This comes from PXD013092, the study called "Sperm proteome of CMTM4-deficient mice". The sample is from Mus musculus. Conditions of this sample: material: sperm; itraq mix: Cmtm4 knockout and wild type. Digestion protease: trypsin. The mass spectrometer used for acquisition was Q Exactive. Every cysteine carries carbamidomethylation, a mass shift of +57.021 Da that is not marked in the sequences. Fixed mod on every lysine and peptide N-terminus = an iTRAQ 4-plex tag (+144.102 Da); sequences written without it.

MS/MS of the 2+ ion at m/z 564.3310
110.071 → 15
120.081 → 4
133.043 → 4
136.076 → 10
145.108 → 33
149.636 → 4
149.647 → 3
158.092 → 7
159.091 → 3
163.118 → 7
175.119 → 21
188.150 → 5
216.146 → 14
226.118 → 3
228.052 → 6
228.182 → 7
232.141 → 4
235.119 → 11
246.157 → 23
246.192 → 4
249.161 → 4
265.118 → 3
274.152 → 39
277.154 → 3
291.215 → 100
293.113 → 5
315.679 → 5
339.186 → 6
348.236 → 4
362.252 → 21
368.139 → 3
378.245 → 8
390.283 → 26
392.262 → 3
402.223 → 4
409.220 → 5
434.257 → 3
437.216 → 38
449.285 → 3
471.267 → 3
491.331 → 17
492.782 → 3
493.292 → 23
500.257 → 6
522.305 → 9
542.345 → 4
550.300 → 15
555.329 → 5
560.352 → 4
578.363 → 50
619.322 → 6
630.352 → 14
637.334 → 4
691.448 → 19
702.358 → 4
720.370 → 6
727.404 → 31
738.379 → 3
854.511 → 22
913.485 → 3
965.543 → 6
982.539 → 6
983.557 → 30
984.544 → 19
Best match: EYISTVK
Posterior probability: 0.99
Also possible: none close
Calculated monoisotopic mass: 1126.6478 Da; Backbone bonds with an ion: 6 of 6; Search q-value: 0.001; Measured neutral mass: 1126.647 Da; Residues the ladder does not order: none
Annotated peaks:
136.076,Y immonium
145.108,tag ion
246.157,a1
249.161,internal YI-CO
274.152,b1
277.154,internal YI
291.215,y1
390.283,y2
409.220,a2
437.216,b2
491.331,y3
522.305,a3
550.300,b3
555.329,prec-H2O 2+
560.352,y4-H2O
578.363,y4
619.322,b4-H2O
637.334,b4
691.448,y5
720.370,b5-H2O
738.379,b5
854.511,y6